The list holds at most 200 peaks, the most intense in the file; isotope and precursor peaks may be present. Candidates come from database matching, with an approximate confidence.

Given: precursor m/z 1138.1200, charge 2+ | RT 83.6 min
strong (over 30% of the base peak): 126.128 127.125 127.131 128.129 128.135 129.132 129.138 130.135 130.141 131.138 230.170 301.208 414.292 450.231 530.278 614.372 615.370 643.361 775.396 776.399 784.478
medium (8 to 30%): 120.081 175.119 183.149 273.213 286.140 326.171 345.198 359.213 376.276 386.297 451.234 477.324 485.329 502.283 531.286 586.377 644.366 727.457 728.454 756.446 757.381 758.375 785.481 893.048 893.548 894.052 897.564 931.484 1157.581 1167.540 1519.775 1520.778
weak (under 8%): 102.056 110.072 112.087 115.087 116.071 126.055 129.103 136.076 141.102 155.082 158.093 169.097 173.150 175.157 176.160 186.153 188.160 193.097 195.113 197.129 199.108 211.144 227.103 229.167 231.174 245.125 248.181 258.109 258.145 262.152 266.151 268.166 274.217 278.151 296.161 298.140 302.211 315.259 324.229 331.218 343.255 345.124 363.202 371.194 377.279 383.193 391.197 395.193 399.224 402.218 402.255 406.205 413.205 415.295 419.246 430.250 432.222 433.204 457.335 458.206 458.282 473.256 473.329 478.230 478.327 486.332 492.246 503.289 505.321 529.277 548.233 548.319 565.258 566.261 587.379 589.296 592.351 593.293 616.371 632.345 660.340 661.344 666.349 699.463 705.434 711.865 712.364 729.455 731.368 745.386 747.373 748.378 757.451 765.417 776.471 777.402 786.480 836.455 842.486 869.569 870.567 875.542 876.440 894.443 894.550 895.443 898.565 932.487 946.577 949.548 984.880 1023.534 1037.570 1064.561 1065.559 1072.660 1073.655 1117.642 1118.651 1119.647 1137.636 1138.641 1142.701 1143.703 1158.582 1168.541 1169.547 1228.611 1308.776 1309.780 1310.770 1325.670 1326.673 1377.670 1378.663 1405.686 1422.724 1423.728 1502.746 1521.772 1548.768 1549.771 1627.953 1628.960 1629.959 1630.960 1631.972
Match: [TMT6plex]-DGQLLPPPAPEPSC[Carbamidomethyl]LWLR
Reliability: 0.90
Elemental formula: C101[13C]4H164N25[15N]O28S; Theoretical neutral mass: 2274.2034 Da; Precursor error: +9.7 ppm; Intensity explained: 47%; Bonds covered: 11 of 17; Protein match: Striated muscle-specific serine/threonine-protein kinase (Speg, Q62407); Protein positions: 81-98; Measured neutral mass: 2274.225 Da; Residues the ladder does not order: P10-E11, P12-L17
Assigned peaks:
  102.06 immonium E
  112.09 immonium R-NH3
  126.13 reporter ion
  127.13 reporter ion
  127.13 reporter ion
  128.13 reporter ion
  128.14 reporter ion
  129.13 reporter ion
  129.14 reporter ion
  130.14 reporter ion
  130.14 reporter ion
  131.14 reporter ion
  158.09 y1-NH3
  175.12 y1
  230.17 tag ion
  231.17 tag ion isotope
  266.15 PPA internal
  298.14 APE internal
  324.23 LLP internal
  345.12 PSC[Carbamidomethyl] internal
  345.20 b1
  363.20 PPPA internal
  395.19 PAPE internal
  402.22 b2
  458.21 PSC[Carbamidomethyl]L internal
  492.25 PPAPE internal
  502.28 a3
  503.29 a3 isotope
  530.28 b3
  531.29 b3 isotope
  589.30 PPPAPE internal
  615.37 a4
  616.37 a4 isotope
  643.36 b4
  644.37 b4 isotope
  711.87 y12++
  712.36 y12++ isotope
  728.45 a5
  729.46 a5 isotope
  756.45 b5
  757.45 b5 isotope
  931.48 y7
  932.49 y7 isotope
  1157.58 y9
  1158.58 y9 isotope
  1228.61 y10
  1325.67 y11
  1326.67 y11 isotope
  1405.69 y12-NH3
  1422.72 y12
  1423.73 y12 isotope
  1502.75 y13-NH3
  1519.78 y13
  1520.78 y13 isotope
  1521.77 y13 2nd isotope

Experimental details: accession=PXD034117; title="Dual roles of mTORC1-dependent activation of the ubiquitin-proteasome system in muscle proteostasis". The sample under study is from Mus musculus. For digestion, trypsin was used. Instrument used: Q Exactive HF.